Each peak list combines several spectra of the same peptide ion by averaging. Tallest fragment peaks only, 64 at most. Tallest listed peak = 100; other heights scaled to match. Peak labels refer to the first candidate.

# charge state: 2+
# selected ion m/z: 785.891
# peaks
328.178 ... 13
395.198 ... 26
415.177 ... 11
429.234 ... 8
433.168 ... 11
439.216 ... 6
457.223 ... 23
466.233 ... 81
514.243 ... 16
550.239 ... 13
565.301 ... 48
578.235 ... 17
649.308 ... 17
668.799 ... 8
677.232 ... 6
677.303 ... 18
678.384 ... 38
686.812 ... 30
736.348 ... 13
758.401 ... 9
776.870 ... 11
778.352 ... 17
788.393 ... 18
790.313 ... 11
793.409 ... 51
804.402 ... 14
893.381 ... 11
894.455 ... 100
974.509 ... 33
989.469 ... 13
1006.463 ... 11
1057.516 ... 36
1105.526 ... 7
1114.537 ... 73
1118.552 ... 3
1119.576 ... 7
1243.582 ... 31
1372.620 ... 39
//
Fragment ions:
- y3 +YGR, 395.198
- y4 +A, 466.233
- y5 +V, 565.301
- y6 +L, 678.384
- y7 +D, 793.409
- y8 +T, 894.455
- y9 +Y, 1057.516
- y10 +G, 1114.537
- y11 +E, 1243.582
- y12 +E, 1372.620
- y12^2, 686.812
- y13^2 +V, 736.348
- b3 +VVE, 328.178
- b4 +E, 457.223
- b5 +G, 514.243
- b6 +Y, 677.303
- b7 +T, 778.352
- b8 +D, 893.381
- b9 +L, 1006.463
- b10 +V, 1105.526
- b4-H2O, 439.216
- a4, 429.234
- a6, 649.308
- p-H2O^2, 776.870
- int VEEG, 415.177
Call: VVEEGYTDLVAYGR
Probability: 99%
Intensity explained: 82%; Backbone bonds with an ion: 11 of 13; Order not fixed by the main ion series: Y12-R14

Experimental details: Taxonomy: Zea mays. The method of fragmentation was CID.